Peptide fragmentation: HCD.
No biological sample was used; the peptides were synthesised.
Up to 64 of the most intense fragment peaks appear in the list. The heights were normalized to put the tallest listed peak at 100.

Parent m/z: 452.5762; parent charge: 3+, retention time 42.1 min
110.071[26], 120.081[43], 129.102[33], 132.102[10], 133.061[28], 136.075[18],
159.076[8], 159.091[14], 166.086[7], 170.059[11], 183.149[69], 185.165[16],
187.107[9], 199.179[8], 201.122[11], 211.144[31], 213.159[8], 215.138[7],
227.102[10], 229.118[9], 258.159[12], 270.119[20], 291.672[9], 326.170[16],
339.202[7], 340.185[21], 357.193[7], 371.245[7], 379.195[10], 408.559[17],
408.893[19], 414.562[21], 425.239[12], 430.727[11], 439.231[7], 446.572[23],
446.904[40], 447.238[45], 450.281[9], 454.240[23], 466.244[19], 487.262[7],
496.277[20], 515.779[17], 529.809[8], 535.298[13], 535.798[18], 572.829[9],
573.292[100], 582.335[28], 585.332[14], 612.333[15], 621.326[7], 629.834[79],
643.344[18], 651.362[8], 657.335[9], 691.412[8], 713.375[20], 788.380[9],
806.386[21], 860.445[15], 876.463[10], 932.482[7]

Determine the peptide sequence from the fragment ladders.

The precursor has m/z 452.5762 and charge 3+, which gives a neutral mass of 1354.707 Da.

y ions read from the C-terminal end; the starting point is water plus a proton (19.018):
y1 133.061: +114.043 = N
y2 270.119: +137.058 = H
y4 454.240: +184.121 = a gap (could be A + L/I, in either order)
y5 582.335: +128.095 = K
y6 713.375: +131.040 = M
y7 860.445: +147.070 = F
End of the y ladder to MH+: 495.27 = an unresolved gap

From a start of one proton (1.007), the b ions read from the N-terminal end:
b2 211.144: +210.137 = a gap (could be L/I + P, in either order)
b3 326.170: +115.026 = D
b4 425.239: +99.069 = V
b5 496.277: +71.038 = A
b6 643.344: +147.067 = F

These singly charged ions give only part of the sequence: [210.137]DVAFMK[184.121]HN.

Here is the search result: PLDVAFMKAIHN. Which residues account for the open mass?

PL weighs 210.137, for the gap of 210.137.
AI weighs 184.121, for the gap of 184.121.
Whole peptide: calculated 1354.707 Da, measured 1354.707.

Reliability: 99%
Assignments: 110.071 (imm. H), 120.081 (imm. F), 133.061 (y1), 183.149 (a2), 201.122 (int(LD-CO)), 211.144 (b2), 229.118 (int(LD)), 270.119 (y2), 291.672 (y5++), 326.170 (b3), 357.193 (y6++), 425.239 (b4), 430.727 (y7++), 446.572 (p-H2O+++), 446.904 (p-NH3+++), 447.238 (p-NH3+++ 13C), 450.281 (int(KAIH)), 454.240 (y4), 466.244 (y8++), 487.262 (b9++), 496.277 (b5), 515.779 (y9++), 573.292 (y10++), 582.335 (y5), 612.333 (b11++), 621.326 (y11-NH3++), 629.834 (y11++), 643.344 (b6), 713.375 (y6), 860.445 (y7)